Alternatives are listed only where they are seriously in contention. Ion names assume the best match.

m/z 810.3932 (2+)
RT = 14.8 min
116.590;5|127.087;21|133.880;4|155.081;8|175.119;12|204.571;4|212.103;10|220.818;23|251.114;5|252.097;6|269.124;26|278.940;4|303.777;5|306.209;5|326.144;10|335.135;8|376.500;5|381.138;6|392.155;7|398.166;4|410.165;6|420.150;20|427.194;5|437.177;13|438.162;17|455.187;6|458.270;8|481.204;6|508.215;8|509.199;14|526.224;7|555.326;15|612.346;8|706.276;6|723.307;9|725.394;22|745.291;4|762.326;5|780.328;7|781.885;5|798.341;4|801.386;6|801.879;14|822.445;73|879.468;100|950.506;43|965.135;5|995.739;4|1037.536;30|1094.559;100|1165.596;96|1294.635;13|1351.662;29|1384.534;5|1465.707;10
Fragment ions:
- 127.087: a2
- 155.081: b2
- 175.119: y1
- 212.103: int(PN)
- 251.114: b3-H2O
- 252.097: b3-NH3
- 269.124: b3
- 326.144: b4
- 398.166: int(PNGE)
- 427.194: a5
- 437.177: b5-H2O
- 438.162: b5-NH3
- 455.187: b5
- 458.270: y4
- 508.215: b6-H2O
- 509.199: b6-NH3
- 526.224: b6
- 555.326: y5
- 612.346: y6
- 723.307: b9-H2O
- 725.394: y7
- 780.328: b10-H2O
- 781.885: y17^2+
- 798.341: b10
- 801.386: parent-H2O^2+
- 801.879: parent-NH3^2+
- 822.445: y8
- 879.468: y9
- 950.506: y10
- 1037.536: y11
- 1094.559: y12
- 1165.596: y13
- 1294.635: y14
- 1351.662: y15
- 1465.707: y16
Proposed sequence: GPNGEAGSAGPP(+15.99)GPP(+15.99)GLR - moderate
Observed mass: 1618.772 Da

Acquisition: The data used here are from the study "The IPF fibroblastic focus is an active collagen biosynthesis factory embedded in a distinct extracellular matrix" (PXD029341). The sample material stems from Homo sapiens. Laser capture microdissection coupled proteomics of lung tissue regions from idiopathic pulmonary fibrosis (IPF) specimens: fibroblastic focus, mature scar and adjacent alveoli, compared with alveoli from non-fibrotic controls. The study asks how protein composition differs between these spatial regions. Experimental condition: material: lung tissue, laser capture microdissected; clinical group: idiopathic pulmonary fibrosis. Protein cleavage by trypsin. Spectra were acquired by HCD fragmentation; the instrument was Q Exactive HF.